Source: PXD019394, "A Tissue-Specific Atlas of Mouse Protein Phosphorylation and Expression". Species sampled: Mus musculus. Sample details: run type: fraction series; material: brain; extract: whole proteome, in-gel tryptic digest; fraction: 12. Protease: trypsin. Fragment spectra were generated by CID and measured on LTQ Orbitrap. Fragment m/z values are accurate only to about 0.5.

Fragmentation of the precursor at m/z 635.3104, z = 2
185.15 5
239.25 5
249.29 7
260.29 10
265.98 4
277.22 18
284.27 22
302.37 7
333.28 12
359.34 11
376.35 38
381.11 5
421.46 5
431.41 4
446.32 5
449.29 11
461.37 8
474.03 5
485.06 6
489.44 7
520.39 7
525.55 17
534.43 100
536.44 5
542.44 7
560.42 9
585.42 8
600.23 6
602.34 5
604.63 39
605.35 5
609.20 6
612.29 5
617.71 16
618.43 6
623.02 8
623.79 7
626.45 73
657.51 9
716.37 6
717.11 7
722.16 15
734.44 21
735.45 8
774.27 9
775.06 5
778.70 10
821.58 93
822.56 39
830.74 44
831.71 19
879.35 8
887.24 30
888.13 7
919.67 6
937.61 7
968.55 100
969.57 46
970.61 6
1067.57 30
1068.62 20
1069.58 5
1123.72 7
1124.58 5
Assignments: y8 (968.55), y9 2+ (534.43), y7 (821.58), parent-H2O 2+ (626.45), y8 iso1 (969.57), y7 iso1 (822.56), y9 (1067.57), b3-H2O (284.27), y6 (734.44), y9 iso1 (1068.62), y9-H2O 2+ (525.55), y3 (333.28), b4 (449.29), y5 (560.42), y6 iso1 (735.45), b3 (302.37), b10 (1123.72), b8 (937.61), y5-H2O (542.44), y6-H2O (716.37), b5 (536.44), y4 (446.32), b10 iso1 (1124.58), a4 (421.46), b2-H2O (185.15), b4-H2O (431.41)
Call: TTVFSC[Propionamide]NLGEK
Estimated confidence: fairly confident, 90%
Formula: C54H88N14O19S | Calculated mass: 1268.6071 Da | Intensity explained: 61% | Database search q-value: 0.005 | Measured neutral mass: 1268.606 Da